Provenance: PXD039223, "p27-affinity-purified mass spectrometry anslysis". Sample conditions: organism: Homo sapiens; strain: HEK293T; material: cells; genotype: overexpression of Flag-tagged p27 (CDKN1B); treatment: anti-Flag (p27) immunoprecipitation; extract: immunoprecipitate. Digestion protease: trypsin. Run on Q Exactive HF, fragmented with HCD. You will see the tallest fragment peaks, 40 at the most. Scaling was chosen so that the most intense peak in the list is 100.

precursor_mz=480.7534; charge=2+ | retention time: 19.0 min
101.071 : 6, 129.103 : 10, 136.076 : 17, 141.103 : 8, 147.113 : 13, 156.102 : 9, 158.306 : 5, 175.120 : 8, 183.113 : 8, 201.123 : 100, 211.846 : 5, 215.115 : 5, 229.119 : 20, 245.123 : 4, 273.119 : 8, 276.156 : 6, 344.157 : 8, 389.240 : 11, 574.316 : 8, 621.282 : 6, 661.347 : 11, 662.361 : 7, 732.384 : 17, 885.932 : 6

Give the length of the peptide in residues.
Peptide length = 9 residues.

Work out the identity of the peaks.
y1+ 147.113
y2+ 276.156
y3+ 389.240
y5+ 574.316
y6+ 661.347
y7+ 732.384
b2+ 229.119
y1-H2O+ 129.103
a2+ 201.123
internal SGQ 273.119
internal ASGQ 344.157
imm. Q 101.071

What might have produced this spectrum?
* DLASGQLEK | firm, 99%

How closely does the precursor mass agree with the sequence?
From the calculated m/z, 480.7535, an error of -0.1 ppm follows.

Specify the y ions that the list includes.
y1, y2, y3, y5, y6 and y7.

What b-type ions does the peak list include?
b2.

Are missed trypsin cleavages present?
It has none.